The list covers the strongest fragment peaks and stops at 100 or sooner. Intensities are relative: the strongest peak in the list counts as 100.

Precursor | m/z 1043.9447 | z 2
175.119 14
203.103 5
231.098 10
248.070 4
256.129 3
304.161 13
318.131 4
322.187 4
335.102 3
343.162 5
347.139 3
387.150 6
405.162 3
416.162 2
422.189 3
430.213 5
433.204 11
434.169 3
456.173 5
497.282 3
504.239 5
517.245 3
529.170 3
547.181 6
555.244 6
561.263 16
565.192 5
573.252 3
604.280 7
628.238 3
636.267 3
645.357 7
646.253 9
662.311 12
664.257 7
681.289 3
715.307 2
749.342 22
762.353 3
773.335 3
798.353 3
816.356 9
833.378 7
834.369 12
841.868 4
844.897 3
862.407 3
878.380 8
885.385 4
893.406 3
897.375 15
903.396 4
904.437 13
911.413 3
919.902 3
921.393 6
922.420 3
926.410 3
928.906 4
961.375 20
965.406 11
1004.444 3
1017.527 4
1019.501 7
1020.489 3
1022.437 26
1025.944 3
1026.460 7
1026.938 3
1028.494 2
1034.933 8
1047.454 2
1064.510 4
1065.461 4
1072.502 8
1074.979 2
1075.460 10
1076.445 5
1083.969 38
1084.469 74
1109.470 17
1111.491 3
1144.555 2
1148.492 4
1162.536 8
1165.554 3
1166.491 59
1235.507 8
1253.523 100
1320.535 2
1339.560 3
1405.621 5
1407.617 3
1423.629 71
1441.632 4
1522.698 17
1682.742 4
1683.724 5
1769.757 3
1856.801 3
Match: TESSC[Carbamidomethyl]VK[Acetyl]SGSGSESTGAEER [99%]
Mods: carbamidomethylation on C5 and acetylation on K7
Chemical formula: C79H131N25O39S
Calculated mass: 2085.8757 Da
Error: -0.4 ppm
From protein: E3 ubiquitin-protein ligase TRIP12 (TRIP12, Q14669)
Organism: Homo sapiens
Neutral mass: 2085.875 Da
Residues whose order the peaks leave open: T1-E2, G11-S12
Marked peaks:
y1	175.119
a2	203.103
b2	231.098
int(SC[Carbamidomethyl])	248.070
y2	304.161
b3	318.131
int(SSC[Carbamidomethyl])	335.102
int(SC[Carbamidomethyl]V)	347.139
b4-H2O	387.150
b4	405.162
int(C[Carbamidomethyl]VK[Acetyl])	430.213
y3	433.204
int(SSC[Carbamidomethyl]V)	434.169
y4	504.239
int(SC[Carbamidomethyl]VK[Acetyl])	517.245
b5-H2O	547.181
y11 2+	555.244
y5	561.263
b5	565.192
a6	636.267
b6-H2O	646.253
y6	662.311
b6	664.257
y7	749.342
b7-H2O	816.356
b7	834.369
y16 2+	841.868
y8	878.380
y17 2+	885.385
a8	893.406
b8-H2O	903.396
y18-H2O 2+	919.902
b8	921.393
y18 2+	928.906
y10	1022.437
prec-H2O 2+	1034.933
b10	1065.461
y11	1109.470
y12-H2O	1148.492
y12	1166.491
y13-H2O	1235.507
y13	1253.523
b13-H2O	1320.535
y14-H2O	1405.621
y14	1423.629
y15	1522.698
y16	1682.742
y17	1769.757
y18	1856.801

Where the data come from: The material is from Homo sapiens. Digested with trypsin. For these spectra the fragmentation method was HCD.